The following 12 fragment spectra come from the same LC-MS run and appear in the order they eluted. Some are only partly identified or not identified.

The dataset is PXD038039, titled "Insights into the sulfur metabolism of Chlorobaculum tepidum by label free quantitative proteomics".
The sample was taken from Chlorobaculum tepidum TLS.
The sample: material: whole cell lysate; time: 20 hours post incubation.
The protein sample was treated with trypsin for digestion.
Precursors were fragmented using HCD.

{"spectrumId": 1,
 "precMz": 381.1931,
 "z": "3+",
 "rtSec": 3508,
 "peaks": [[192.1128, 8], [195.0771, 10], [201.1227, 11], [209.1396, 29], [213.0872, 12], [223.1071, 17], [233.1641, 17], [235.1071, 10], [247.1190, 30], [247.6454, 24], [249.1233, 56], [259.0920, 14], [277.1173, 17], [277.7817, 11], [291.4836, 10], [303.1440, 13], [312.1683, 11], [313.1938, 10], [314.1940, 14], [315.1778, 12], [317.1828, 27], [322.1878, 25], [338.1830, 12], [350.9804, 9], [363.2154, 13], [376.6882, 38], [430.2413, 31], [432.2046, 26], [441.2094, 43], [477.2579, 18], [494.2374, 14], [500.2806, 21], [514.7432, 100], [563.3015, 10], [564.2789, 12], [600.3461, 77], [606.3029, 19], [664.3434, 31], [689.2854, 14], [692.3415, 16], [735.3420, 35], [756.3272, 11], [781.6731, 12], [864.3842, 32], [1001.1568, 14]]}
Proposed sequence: IFEEEYRR, almost certain
Modified residues: none
Mass error: +1.0 ppm
Intensity explained: 38%
Backbone bonds with an ion: 5 of 7
Protein: Type III restriction system endonuclease (res, Q8KDY3)
Observed mass: 1140.557 Da
Peak assignments:
y3(2+): 247.6454
y4(2+): 312.1683
y5(2+): 376.6882
y6(2+): 441.2094
y7(2+): 514.7432
y2-NH3: 314.1940
y3-NH3: 477.2579
y4-NH3: 606.3029
y5-NH3: 735.3420
y6-NH3: 864.3842
y6-H2O(2+): 432.2046
a2: 233.1641

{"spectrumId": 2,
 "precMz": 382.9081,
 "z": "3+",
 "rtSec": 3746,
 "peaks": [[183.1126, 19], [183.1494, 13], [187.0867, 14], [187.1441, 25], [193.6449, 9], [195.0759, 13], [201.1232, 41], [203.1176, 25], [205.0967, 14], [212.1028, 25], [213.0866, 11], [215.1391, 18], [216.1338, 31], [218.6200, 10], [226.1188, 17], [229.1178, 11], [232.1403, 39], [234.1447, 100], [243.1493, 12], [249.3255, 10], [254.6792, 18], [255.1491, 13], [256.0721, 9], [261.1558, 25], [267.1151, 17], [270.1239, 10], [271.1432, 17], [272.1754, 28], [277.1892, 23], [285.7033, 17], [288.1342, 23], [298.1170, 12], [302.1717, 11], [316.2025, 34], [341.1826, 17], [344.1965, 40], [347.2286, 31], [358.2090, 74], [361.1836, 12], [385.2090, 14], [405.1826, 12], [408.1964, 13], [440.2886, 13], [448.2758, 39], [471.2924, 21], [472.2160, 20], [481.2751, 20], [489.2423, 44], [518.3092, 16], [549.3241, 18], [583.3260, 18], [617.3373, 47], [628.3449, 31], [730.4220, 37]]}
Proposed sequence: KKVELTTLSK, more likely than not
Observed mass: 1145.702 Da
Peak assignments:
y2: 234.1447
y3: 347.2286
y4: 448.2758
y5: 549.3241
y2-H2O: 216.1338
Another precursor seems to contribute: VEWIKQEGR, charge 3, m/z 382.21; its peaks: b2 229.1178, y2 232.1403, y3 361.1836, y4 489.2423, y5 617.3373, y6 730.4220

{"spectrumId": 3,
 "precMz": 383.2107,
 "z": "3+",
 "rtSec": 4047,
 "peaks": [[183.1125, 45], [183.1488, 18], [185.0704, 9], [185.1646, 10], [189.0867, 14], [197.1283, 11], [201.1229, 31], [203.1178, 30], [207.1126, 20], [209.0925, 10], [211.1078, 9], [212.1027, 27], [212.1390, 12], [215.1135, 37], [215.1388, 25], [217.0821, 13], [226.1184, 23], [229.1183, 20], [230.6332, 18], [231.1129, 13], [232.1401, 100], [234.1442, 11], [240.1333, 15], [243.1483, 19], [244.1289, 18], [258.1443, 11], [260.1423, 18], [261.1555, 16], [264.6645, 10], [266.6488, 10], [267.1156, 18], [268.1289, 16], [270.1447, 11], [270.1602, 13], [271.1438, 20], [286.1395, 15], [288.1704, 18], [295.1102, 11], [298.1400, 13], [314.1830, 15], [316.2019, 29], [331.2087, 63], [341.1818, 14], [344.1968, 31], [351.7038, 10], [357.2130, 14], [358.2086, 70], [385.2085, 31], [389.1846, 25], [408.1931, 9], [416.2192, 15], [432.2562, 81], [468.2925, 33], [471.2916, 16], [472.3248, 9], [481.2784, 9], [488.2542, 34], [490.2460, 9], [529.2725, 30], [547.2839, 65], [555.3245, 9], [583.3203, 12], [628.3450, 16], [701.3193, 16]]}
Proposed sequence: MKEVIDTVGR, almost certain
Modified residues: none
Mass error: +3.1 ppm
Intensity explained: 36%
Backbone bonds with an ion: 7 of 9
Protein: Small ribosomal subunit protein uS9 (rpsI, Q8KBK5)
Observed mass: 1146.610 Da
Peak assignments:
y2: 232.1401
y3: 331.2087
y4: 432.2562
y5: 547.2839
b2: 260.1423
b3: 389.1846
b4: 488.2542
y2-NH3: 215.1135
y3-NH3: 314.1830
y5-H2O: 529.2725
internal-TVG-H2O: 240.1333
internal-TVG: 258.1443
internal-KEV: 357.2130

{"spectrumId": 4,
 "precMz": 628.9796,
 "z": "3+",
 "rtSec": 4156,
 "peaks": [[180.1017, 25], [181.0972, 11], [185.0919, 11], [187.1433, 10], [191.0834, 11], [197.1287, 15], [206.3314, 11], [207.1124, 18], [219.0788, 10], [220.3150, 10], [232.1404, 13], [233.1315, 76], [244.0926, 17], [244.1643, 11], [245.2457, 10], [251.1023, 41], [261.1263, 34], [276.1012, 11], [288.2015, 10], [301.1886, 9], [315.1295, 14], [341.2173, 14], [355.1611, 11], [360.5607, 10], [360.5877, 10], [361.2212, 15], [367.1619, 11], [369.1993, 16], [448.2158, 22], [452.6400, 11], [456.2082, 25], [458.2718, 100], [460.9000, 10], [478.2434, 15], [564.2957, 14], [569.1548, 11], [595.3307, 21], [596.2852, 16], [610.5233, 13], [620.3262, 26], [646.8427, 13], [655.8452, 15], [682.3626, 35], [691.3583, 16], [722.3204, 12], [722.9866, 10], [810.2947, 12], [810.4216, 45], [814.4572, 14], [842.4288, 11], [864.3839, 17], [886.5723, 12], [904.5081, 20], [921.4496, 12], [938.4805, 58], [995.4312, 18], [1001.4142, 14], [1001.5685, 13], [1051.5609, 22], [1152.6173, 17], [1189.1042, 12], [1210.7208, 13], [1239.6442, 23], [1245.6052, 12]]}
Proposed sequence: M(+15.99)LDQAASTIQQSHPSVR, almost certain
Modified residues: oxidation on M1
Mass error: +0.5 ppm
Intensity explained: 49%
Backbone bonds with an ion: 12 of 16
Protein: Glycosyl transferase (CT0219, Q8KFV2)
Observed mass: 1883.917 Da
Peak assignments:
y3: 361.2212
y4: 458.2718
y5: 595.3307
y6: 682.3626
y7: 810.4216
y8: 938.4805
y9: 1051.5609
y10: 1152.6173
y11: 1239.6442
y11(2+): 620.3262
y12(2+): 655.8452
y13(2+): 691.3583
b2: 261.1263
y8-NH3: 921.4496
y12-H2O(2+): 646.8427
b2-CH4SO: 197.1287
a2: 233.1315
internal-PS: 185.0919
internal-DQ: 244.0926
internal-DQA: 315.1295

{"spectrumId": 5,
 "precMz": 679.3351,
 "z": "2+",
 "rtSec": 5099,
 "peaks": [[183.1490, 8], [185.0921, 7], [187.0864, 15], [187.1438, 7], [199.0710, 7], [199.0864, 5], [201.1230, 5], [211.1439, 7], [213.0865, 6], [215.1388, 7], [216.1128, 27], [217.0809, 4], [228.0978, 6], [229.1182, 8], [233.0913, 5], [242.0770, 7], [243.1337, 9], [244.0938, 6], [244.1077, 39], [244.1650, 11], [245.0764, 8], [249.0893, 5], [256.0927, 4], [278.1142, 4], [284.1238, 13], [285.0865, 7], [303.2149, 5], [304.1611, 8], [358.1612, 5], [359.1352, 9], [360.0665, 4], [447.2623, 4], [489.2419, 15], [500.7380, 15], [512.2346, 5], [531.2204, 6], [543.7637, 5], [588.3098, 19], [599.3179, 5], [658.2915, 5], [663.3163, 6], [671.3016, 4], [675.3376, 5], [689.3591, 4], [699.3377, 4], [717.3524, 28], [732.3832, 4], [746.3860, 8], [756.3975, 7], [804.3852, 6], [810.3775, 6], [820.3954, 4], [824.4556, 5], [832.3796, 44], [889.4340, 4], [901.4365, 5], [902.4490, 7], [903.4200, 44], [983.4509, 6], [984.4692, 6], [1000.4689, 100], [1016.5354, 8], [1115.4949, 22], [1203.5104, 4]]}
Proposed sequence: no peptide assigned
Observed mass: 1356.656 Da

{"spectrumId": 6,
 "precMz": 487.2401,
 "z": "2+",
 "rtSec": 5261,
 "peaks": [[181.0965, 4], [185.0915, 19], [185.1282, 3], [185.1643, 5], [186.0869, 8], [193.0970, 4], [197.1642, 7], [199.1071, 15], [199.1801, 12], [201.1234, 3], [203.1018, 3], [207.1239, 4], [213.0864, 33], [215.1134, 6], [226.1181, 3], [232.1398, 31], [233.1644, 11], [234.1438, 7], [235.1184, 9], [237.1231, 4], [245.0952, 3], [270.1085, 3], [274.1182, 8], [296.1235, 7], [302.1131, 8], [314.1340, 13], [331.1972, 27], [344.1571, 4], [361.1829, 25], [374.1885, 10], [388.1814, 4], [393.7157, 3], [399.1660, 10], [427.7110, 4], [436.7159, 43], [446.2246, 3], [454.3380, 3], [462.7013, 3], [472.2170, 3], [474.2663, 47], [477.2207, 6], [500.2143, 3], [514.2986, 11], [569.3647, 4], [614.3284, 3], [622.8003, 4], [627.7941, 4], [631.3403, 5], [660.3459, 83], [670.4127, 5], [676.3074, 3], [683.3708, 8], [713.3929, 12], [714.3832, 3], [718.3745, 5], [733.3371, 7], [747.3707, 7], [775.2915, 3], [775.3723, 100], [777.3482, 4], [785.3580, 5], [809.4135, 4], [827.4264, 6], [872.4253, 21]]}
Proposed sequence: TPDWLEGR, almost certain
Modified residues: none
Mass error: -0.9 ppm
Intensity explained: 66%
Backbone bonds with an ion: 6 of 7
Protein: NADH oxidase, putative (CT2078, Q8KAS7)
Observed mass: 972.466 Da
Peak assignments:
y2: 232.1398
y3: 361.1829
y4: 474.2663
y5: 660.3459
y6: 775.3723
y7: 872.4253
y7(2+): 436.7159
b2: 199.1071
b3: 314.1340
b4: 500.2143
y2-NH3: 215.1134
y3-NH3: 344.1571
y7-H2O(2+): 427.7110
b2-H2O: 181.0965
b3-H2O: 296.1235
a4: 472.2170
internal-PD-CO: 185.0915
internal-PD: 213.0864
internal-DW-CO: 274.1182
internal-DW: 302.1131
internal-PDW: 399.1660

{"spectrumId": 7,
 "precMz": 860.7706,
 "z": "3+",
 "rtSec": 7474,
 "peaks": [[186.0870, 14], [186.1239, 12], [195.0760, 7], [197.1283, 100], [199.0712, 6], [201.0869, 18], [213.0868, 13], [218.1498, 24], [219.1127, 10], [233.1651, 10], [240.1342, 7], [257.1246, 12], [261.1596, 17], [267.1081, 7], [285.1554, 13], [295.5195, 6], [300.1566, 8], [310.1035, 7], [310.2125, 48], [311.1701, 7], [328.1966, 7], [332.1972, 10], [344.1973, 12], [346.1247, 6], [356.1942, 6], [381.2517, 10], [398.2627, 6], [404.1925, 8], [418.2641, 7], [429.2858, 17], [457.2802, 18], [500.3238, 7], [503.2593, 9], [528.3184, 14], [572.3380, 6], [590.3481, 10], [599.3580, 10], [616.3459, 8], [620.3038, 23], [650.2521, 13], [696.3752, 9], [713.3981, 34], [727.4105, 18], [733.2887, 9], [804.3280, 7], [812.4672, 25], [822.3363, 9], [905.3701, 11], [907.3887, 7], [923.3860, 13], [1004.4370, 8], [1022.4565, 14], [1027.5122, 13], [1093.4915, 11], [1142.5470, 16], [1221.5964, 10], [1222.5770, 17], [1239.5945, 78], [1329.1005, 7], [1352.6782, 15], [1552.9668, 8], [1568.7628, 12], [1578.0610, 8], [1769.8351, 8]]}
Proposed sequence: no peptide assigned
Observed mass: 2579.290 Da

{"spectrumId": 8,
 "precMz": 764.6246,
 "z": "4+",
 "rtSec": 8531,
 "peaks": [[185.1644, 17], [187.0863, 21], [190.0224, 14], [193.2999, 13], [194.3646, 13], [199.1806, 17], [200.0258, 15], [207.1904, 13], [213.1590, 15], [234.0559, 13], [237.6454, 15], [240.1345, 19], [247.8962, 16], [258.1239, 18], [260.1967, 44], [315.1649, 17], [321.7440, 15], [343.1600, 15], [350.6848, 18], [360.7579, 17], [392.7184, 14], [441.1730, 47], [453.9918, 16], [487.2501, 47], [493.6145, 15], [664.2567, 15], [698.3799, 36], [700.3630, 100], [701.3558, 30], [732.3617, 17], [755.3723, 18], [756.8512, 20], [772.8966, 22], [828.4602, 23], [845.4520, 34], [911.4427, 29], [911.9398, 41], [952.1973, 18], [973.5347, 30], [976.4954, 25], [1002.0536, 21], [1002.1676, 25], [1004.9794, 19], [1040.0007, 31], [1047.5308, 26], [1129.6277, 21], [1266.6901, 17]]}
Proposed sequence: no peptide assigned
Observed mass: 3054.469 Da
Some peaks fit a peptide that may have been co-isolated: VKGEIGNFMAWYDYNHTTVKPGGNDIK, charge 4, m/z 764.37; its peaks: y2 260.1967, b7 698.3799, y7 700.3630, y8 828.4602, b8 845.4520, b9 976.4954, b10 1047.5308, y11 1129.6277

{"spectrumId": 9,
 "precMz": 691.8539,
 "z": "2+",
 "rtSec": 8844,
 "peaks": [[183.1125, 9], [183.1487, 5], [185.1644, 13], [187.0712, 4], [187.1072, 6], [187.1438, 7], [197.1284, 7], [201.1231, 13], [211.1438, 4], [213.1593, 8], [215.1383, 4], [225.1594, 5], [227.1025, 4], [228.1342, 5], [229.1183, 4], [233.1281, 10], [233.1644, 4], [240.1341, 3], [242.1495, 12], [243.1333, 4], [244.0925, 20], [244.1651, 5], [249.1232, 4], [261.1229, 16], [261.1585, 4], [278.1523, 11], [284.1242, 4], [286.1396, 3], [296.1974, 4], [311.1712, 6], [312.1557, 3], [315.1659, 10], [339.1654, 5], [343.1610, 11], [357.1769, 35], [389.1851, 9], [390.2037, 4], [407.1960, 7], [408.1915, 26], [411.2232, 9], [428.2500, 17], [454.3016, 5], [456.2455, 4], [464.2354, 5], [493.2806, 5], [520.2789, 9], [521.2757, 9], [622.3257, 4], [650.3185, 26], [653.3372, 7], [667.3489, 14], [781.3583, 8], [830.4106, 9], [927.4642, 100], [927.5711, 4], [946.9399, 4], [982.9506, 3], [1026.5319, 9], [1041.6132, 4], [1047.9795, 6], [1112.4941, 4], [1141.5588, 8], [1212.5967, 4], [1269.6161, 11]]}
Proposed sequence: LGADVPYFLEMK, almost certain
Modified residues: none
Mass error: -1.4 ppm
Intensity explained: 69%
Backbone bonds with an ion: 10 of 11
Protein: 4-diphosphocytidyl-2-C-methyl-D-erythritol kinase (ispE, Q8KCC7)
Observed mass: 1381.693 Da
Peak assignments:
y2: 278.1523
y3: 407.1960
y4: 520.2789
y5: 667.3489
y6: 830.4106
y7: 927.4642
y7(2+): 464.2354
y8: 1026.5319
y9: 1141.5588
y10: 1212.5967
y11: 1269.6161
b3: 242.1495
b4: 357.1769
b5: 456.2455
y2-NH3: 261.1229
y3-H2O: 389.1851
y5-NH3: 650.3185
b4-H2O: 339.1654
a5: 428.2500
internal-AD: 187.0712
internal-VP: 197.1284
internal-LE-CO: 215.1383
internal-FL-CO: 233.1644
internal-LE: 243.1333
internal-GAD: 244.0925
internal-FL: 261.1585
internal-ADV: 286.1396
internal-DVP: 312.1557
internal-GADV: 343.1610
internal-FLE: 390.2037
internal-PYF: 408.1915
internal-PYFL: 521.2757
internal-PYFLEM: 781.3583

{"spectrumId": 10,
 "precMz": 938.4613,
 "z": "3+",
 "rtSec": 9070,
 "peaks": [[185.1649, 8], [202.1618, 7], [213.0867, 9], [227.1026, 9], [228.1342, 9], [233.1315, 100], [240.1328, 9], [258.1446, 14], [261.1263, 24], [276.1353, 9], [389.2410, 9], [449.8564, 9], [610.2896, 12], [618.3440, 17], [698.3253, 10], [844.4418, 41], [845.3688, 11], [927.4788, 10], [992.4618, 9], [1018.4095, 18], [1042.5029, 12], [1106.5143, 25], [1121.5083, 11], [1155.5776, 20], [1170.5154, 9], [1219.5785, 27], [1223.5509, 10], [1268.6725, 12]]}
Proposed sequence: none found
Observed mass: 2812.362 Da

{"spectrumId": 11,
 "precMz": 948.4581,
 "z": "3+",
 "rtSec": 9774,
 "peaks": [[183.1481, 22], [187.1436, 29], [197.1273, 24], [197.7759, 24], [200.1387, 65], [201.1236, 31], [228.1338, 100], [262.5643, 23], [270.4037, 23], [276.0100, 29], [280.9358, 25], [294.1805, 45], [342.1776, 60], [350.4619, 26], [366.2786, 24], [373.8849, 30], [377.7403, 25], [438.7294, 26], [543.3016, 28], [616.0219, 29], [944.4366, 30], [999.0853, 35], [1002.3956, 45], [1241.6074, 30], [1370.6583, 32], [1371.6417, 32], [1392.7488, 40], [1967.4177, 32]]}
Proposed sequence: unassigned
Observed mass: 2842.352 Da

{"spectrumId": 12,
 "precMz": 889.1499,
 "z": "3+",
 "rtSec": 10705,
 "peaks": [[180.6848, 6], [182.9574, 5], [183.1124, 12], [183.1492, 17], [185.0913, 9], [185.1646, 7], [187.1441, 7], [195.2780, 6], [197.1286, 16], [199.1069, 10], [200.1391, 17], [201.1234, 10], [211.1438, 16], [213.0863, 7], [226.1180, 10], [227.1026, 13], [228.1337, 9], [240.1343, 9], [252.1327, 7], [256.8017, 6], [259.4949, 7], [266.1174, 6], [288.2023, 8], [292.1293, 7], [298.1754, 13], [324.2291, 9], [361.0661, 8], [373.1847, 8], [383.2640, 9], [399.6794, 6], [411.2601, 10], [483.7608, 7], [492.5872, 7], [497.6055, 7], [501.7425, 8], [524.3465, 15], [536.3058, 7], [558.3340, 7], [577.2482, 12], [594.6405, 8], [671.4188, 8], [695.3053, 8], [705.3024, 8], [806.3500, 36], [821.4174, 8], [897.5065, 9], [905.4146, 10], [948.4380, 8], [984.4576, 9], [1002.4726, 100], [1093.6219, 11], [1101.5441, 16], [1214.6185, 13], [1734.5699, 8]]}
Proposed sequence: ISPIIFPEPVLSSAIVPVTQGDEEK, almost certain
Modified residues: none
Mass error: +0.6 ppm
Intensity explained: 66%
Backbone bonds with an ion: 14 of 24
Protein: Elongation factor G (fusA-2, Q8KG26)
Observed mass: 2664.428 Da
Peak assignments:
y5: 577.2482
y6: 705.3024
y7: 806.3500
y8: 905.4146
y9: 1002.4726
y9(2+): 501.7425
y10: 1101.5441
y11: 1214.6185
b2: 201.1234
b3: 298.1754
b4: 411.2601
b5: 524.3465
b6: 671.4188
b8: 897.5065
b10: 1093.6219
y9-H2O: 984.4576
b2-H2O: 183.1124
a4: 383.2640
internal-PI-CO: 183.1492
internal-SP: 185.0913
internal-PV: 197.1286
internal-PE-CO: 199.1069
internal-PI: 211.1438
internal-PE: 227.1026
internal-PII: 324.2291
internal-PEPVL: 536.3058